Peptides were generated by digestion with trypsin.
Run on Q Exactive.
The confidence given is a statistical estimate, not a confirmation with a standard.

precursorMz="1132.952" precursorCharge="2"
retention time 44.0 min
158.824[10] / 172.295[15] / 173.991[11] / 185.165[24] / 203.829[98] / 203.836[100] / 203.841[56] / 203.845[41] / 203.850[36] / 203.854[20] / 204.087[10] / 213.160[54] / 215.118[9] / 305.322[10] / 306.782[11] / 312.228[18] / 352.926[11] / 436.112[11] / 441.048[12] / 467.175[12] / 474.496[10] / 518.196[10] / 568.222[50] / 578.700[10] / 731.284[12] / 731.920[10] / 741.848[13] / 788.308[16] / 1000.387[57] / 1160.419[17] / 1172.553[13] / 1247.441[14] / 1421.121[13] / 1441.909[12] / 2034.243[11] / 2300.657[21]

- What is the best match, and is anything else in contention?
  1) VIVC[+57.0215]SDDQTSC[+57.0215]PDGYTC[+57.0215]C[+57.0215]K	99%

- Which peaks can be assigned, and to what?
  y3 +C[+57.0215]C[+57.0215]K at 467.175; y4 +T at 568.222; y5 +Y at 731.284; y6 +G at 788.308; y8 +PD at 1000.387; y9 +C[+57.0215] at 1160.419; y10 +S at 1247.441; b2 +VI at 213.160; b3 +V at 312.228; a2 at 185.165

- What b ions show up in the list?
  b2 and b3.

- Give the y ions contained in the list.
  y3, y4, y5, y6, y8, y9 and y10.

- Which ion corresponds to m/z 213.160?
  The ion b2 accounts for m/z 213.160: the first 2 residues (VI), charge 1+.